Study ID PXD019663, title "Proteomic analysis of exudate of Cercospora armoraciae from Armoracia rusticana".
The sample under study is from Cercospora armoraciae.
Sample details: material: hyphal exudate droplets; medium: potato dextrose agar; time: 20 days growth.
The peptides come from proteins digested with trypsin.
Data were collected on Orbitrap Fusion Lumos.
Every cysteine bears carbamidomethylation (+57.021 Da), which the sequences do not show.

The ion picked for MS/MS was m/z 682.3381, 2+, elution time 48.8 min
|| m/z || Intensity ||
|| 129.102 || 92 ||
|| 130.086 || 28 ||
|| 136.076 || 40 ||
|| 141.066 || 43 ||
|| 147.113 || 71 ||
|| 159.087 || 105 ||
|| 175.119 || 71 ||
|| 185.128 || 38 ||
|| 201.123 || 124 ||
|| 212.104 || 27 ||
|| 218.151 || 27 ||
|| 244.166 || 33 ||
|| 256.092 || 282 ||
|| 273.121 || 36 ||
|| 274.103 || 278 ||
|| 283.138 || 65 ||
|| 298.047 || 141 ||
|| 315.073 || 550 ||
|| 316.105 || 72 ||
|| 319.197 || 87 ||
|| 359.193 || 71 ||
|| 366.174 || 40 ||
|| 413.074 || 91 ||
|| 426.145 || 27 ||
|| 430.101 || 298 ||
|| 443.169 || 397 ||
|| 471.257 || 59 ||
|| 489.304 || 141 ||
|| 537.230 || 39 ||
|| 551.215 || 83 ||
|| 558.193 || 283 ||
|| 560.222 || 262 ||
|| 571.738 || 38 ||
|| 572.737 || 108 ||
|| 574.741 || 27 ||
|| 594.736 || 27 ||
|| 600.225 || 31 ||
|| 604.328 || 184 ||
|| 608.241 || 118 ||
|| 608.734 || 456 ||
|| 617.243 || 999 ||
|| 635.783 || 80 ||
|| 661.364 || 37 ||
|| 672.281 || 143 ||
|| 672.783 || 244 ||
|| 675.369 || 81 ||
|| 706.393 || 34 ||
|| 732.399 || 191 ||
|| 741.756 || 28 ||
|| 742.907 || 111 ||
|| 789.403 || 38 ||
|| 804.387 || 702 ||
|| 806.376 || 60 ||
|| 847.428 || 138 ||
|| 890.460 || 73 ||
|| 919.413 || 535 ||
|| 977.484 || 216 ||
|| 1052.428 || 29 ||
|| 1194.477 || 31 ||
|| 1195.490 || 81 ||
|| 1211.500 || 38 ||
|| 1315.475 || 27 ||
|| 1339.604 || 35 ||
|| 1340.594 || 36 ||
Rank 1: ASDISTNAN(deam)GLTAK
P(correct): 0.99
Next best: -
Modifications: deamidation on N9 | Calculated mass: 1362.6627 Da | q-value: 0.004 | Observed mass: 1362.662 Da | Residues whose order the peaks leave open: A1-D3, G10-L11
Peak labels:
- 147.113: y1 +K
- 218.151: y2 +A
- 319.197: y3 +T
- 489.304: y5 +GL
- 604.328: y6 +N(deam)
- 675.369: y7 +A
- 789.403: y8 +N
- 890.460: y9 +T
- 977.484: y10 +S
- 274.103: b3 +ASD
- 129.102: y1-H2O
- 130.086: y1-NH3
- 201.123: y2-NH3
- 141.066: b2-H2O
- 256.092: b3-H2O
- 672.281: b7-NH3